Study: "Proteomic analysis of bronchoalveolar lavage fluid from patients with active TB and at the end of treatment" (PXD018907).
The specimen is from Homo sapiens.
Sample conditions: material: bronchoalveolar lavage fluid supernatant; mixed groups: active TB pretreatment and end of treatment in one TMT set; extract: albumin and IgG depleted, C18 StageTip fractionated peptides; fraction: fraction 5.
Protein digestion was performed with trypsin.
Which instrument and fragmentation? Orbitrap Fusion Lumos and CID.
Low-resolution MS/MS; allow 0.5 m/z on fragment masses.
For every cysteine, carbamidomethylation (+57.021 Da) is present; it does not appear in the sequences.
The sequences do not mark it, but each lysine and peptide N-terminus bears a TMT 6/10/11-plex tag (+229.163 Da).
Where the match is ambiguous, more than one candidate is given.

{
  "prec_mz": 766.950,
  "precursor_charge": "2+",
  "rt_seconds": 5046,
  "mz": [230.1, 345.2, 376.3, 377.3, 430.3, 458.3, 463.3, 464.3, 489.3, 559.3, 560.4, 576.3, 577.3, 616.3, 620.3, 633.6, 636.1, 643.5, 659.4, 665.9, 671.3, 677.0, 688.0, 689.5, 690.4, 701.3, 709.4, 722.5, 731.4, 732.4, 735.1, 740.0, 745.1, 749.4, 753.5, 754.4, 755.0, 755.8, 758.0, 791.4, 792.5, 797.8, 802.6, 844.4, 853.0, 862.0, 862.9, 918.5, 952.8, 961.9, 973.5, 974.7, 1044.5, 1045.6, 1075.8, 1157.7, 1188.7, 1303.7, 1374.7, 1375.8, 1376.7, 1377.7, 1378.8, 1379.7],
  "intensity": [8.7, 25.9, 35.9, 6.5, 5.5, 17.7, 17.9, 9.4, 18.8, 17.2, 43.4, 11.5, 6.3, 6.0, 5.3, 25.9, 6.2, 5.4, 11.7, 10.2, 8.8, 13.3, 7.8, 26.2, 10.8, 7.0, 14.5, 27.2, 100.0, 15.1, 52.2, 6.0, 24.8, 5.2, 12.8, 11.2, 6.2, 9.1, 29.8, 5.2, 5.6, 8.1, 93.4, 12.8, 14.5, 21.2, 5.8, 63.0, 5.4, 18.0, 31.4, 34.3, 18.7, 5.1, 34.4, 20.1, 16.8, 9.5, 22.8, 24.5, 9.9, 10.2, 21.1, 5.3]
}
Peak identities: y1 (376.3) | y2 (489.3) | y3 (560.4) | y4 (689.5) | y5 (802.6) | y7 (974.7) | y8 (1075.8) | y9 (1188.7) | b1 (345.2) | b2 (458.3) | b3 (559.3) | b4 (616.3) | b5 (731.4) | b6 (844.4) | b7 (973.5) | b8 (1044.5) | b9 (1157.7) | a2 (430.3) | precursor-H2O 2+ (758.0) | y1 M+1 (377.3) | y4 M+1 (690.4) | b5 M+1 (732.4) | b8 M+1 (1045.6)
Leading candidate: DLTGDLEALK, near certain
Molecular formula: C62[13C]8H119N13[15N]2O22
Matched intensity: 52%
Cleavages seen: 9 of 9
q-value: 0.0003
Protein: Rho GDP-dissociation inhibitor 2 (ARHGDIB, P52566)
Residues: 86-95
Observed mass: 1531.885 Da
Specificity: one end was not made by the enzyme